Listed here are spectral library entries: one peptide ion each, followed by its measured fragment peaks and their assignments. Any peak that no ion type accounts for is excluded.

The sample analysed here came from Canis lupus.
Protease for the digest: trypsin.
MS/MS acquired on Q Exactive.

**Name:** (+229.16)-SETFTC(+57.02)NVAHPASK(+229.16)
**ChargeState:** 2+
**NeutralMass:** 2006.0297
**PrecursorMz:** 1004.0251
mass,I [%],assignment
110.071,16,imm(H)
230.170,40,tag ion
317.203,5,b_1
376.276,11,y_1
418.250,5,a_2
446.245,14,b_2
463.308,15,y_2
534.343,9,y_3
547.292,11,b_3
631.398,100,y_4
666.368,4,a_4
694.360,11,b_4
750.451,5,y_5-H2O
768.456,14,y_5
795.410,8,b_5
839.492,11,y_6
955.434,7,b_6
995.023,8,precursor-H2O++
995.515,12,precursor-NH3++
1041.489,3,a_7
1069.483,20,b_7
1140.558,6,a_8
1168.548,21,b_8
1212.624,4,y_9
1222.562,3,b_9-NH3
1239.589,29,b_9
1348.648,9,a_10
1376.646,20,b_10
How sure: high

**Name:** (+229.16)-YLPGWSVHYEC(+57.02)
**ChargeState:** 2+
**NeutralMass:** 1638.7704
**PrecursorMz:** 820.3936
mass,I [%],assignment
110.071,100,imm(H)
136.076,23,imm(Y)
159.092,7,imm(W)
179.048,10,y_1
230.170,51,tag ion
273.135,8,int(HY-CO)
301.130,10,int(HY)
365.240,6,a_1
393.234,17,b_1
506.318,24,b_2
585.318,10,b_8++
608.212,7,y_4
660.396,5,b_4
818.483,4,a_5
846.473,8,b_5
915.496,7,b_6-H2O
933.505,18,b_6
1014.560,5,b_7-H2O
1032.574,21,b_7
How sure: high

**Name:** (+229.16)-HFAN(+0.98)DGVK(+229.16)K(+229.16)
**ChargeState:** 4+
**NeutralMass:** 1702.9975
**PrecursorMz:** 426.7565
mass,I [%],assignment
110.071,39,imm(H)
120.081,100,imm(F)
184.118,8,b_1++
230.170,32,tag ion
257.652,10,b_2++
293.171,4,b_3++
339.234,10,a_1
350.685,3,b_4++
367.229,58,b_1
367.271,9,y_2++
376.275,8,y_1
445.315,25,y_4++
502.829,22,y_5++
514.293,7,b_2
551.832,4,y_6-NH3++
560.342,23,y_6++
585.336,3,b_3
595.861,9,y_7++
How sure: high